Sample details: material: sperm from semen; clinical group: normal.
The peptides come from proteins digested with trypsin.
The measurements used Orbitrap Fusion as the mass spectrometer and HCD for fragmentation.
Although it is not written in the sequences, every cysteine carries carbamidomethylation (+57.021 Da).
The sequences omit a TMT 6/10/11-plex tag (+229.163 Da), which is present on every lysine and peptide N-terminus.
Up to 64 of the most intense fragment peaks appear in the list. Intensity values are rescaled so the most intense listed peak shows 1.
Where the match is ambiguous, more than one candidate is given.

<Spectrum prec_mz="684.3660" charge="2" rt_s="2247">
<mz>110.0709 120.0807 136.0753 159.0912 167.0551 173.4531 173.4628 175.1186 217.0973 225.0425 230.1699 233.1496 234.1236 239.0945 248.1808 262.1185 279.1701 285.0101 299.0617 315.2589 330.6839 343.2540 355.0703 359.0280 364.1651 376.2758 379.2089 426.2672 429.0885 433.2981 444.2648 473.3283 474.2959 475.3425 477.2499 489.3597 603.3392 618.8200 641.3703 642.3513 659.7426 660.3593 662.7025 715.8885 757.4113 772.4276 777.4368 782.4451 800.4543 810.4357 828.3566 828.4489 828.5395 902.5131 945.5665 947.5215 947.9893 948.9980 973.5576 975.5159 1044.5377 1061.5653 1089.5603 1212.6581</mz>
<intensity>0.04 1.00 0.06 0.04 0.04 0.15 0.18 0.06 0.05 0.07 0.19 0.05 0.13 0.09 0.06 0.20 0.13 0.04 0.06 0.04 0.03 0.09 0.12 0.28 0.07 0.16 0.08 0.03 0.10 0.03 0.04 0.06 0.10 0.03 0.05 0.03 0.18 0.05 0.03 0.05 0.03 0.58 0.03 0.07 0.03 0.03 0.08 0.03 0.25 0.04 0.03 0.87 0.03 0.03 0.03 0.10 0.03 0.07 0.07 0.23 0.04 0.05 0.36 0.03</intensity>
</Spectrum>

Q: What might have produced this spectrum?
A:
  IMEGPAFNFL: very high

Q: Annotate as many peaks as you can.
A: 279.1701 -> y2, 343.2540 -> b1, 474.2959 -> b2, 603.3392 -> b3, 660.3593 -> b4, 757.4113 -> b5, 828.4489 -> b6, 975.5159 -> b7, 1089.5603 -> b8, 642.3513 -> b4-H2O, 810.4357 -> b6-H2O, 315.2589 -> a1, 800.4543 -> a6, 947.5215 -> a7, 1061.5653 -> a8, 234.1236 -> int FN-CO, 262.1185 -> int FN, 120.0807 -> immonium F, 230.1699 -> tag ion

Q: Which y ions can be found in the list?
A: y2.

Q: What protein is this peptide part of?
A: Pyruvate dehydrogenase E1 component subunit beta, mitochondrial (PDHB, P11177), residues 309 to 318.

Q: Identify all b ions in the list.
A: b1, b2, b3, b4, b5, b6, b7 and b8.

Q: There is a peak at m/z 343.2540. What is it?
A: The identity of the m/z 343.2540 peak is b1: the first residue (I), charge 1+.